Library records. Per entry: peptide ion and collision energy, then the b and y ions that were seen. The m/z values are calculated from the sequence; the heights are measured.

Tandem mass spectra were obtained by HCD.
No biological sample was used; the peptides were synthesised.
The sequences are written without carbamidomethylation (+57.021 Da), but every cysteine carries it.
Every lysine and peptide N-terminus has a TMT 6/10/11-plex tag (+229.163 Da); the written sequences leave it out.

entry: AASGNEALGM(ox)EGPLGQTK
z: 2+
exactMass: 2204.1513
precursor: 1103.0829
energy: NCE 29
mz_array: [301.2073, 372.2444, 376.2757, 459.2765, 477.3234, 516.2979, 605.3820, 630.3409, 662.4034, 759.3834, 830.4205, 872.5403, 929.5618, 943.5046, 1000.5261, 1058.6044, 1147.5615, 1205.6398, 1262.6613, 1276.6041, 1333.6255, 1375.7452, 1446.7823, 1543.7623, 1728.8424, 1833.9214]
intensity_array: [375, 375, 562, 250, 562, 125, 187, 250, 749, 749, 874, 437, 999, 937, 437, 375, 125, 62, 437, 312, 187, 187, 187, 125, 125, 62]
ann: ["b(1)", "b(2)", "y(1)", "b(3)", "y(2)", "b(4)", "y(3)", "b(5)", "y(4)", "b(6)", "b(7)", "y(6)", "y(7)", "b(8)", "b(9)", "y(8)", "b(10)", "y(9)", "y(10)", "b(11)", "b(12)", "y(11)", "y(12)", "b(14)", "b(16)", "y(16)"]

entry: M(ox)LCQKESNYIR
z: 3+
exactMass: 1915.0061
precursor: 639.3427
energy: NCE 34
mz_array: [175.1190, 288.2030, 377.2056, 451.2664, 490.2897, 565.3093, 568.3220, 569.8245, 632.8433, 633.8538, 650.3203, 652.3413, 676.3594, 713.8691, 733.3808, 770.4112, 781.3839, 814.9125, 871.4545]
intensity_array: [999, 66, 88, 44, 44, 132, 88, 66, 99, 154, 22, 274, 44, 165, 220, 285, 66, 176, 88]
ann: ["y(1)", "y(2)", "b(1)", "y(3)", "b(2)", "y(4)", "b(5)^2+", "y(7)^2+", "b(6)^2+", "y(8)^2+", "b(3)", "y(5)", "b(7)^2+", "y(9)^2+", "b(8)^2+", "y(10)^2+", "y(6)", "b(9)^2+", "b(10)^2+"]

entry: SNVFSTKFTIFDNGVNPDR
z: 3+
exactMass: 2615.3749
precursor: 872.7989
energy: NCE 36
mz_array: [175.1190, 317.2022, 387.1987, 431.2452, 530.3136, 611.8635, 657.3315, 677.3820, 685.3976, 735.9215, 764.4140, 771.3744, 792.4635, 865.4617, 876.4675, 886.4013, 923.5112, 980.5327, 1009.0434, 1033.4697, 1058.5776, 1115.5990, 1150.5973, 1221.6389, 1247.6014, 1394.6699]
intensity_array: [999, 100, 210, 140, 130, 150, 290, 150, 150, 310, 100, 440, 200, 140, 120, 100, 539, 110, 90, 100, 110, 120, 110, 240, 150, 120]
ann: ["y(1)", "b(1)", "y(3)", "b(2)", "b(3)", "b(7)^2+", "y(6)", "b(4)", "b(8)^2+", "b(9)^2+", "b(5)", "y(7)", "b(10)^2+", "b(6)", "y(13)^2+", "y(8)", "b(12)^2+", "b(13)^2+", "b(14)^2+", "y(9)", "b(15)^2+", "b(16)^2+", "y(18)^2+", "b(18)^2+", "y(11)", "y(12)"]

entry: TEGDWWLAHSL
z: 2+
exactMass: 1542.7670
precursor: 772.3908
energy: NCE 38
mz_array: [110.0706, 219.1339, 331.2179, 356.1928, 427.2299, 460.2605, 517.2819, 540.3140, 632.3089, 663.3275, 726.3933, 818.3882, 1004.4675, 1117.5516, 1188.5887]
intensity_array: [999, 50, 60, 330, 80, 100, 20, 40, 729, 20, 20, 839, 689, 360, 330]
ann: ["Imm-H", "y(2)", "b(1)", "y(3)", "y(4)", "b(2)", "b(3)", "y(5)", "b(4)", "b(9)^2+", "y(6)", "b(5)", "b(6)", "b(7)", "b(8)"]

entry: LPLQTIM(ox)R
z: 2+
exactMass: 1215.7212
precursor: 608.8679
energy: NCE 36
mz_array: [175.1190, 343.2543, 437.7444, 553.3911, 664.3447, 681.4497, 777.4287, 782.4974, 874.4815, 895.5814]
intensity_array: [250, 999, 31, 109, 31, 172, 31, 219, 359, 109]
ann: ["y(1)", "b(1)", "y(7)^2+", "b(3)", "y(5)", "b(4)", "y(6)", "b(5)", "y(7)", "b(6)"]

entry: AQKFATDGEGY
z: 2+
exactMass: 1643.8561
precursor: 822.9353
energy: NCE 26
mz_array: [301.2073, 429.2659, 502.8183, 553.3422, 610.8556, 639.3663, 641.2413, 703.8876, 732.3984, 786.5238, 933.5922, 1004.6293, 1105.6770, 1220.7040, 1344.6633]
intensity_array: [30, 20, 70, 60, 999, 60, 10, 490, 220, 20, 20, 30, 20, 10, 30]
ann: ["b(1)", "b(2)", "b(5)^2+", "b(6)^2+", "b(7)^2+", "b(8)^2+", "y(6)", "b(9)^2+", "b(10)^2+", "b(3)", "b(4)", "b(5)", "b(6)", "b(7)", "y(10)"]

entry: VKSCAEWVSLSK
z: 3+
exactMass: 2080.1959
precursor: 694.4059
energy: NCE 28
mz_array: [329.2386, 343.7519, 376.2757, 387.2679, 463.3078, 467.2832, 474.7894, 502.8018, 567.3231, 576.3918, 660.3627, 663.4238, 709.8970, 753.4130, 762.4922, 809.9550, 853.4710, 876.9896, 948.5716, 1077.6141, 1133.6389, 1319.7183]
intensity_array: [20, 20, 120, 20, 330, 50, 20, 70, 480, 170, 759, 679, 999, 310, 210, 110, 60, 30, 70, 20, 20, 10]
ann: ["b(1)", "b(2)^2+", "y(1)", "b(3)^2+", "y(2)", "b(4)^2+", "y(6)^2+", "b(5)^2+", "b(6)^2+", "y(3)", "b(7)^2+", "y(4)", "b(8)^2+", "b(9)^2+", "y(5)", "b(10)^2+", "b(11)^2+", "y(11)^2+", "y(6)", "y(7)", "b(6)", "b(7)"]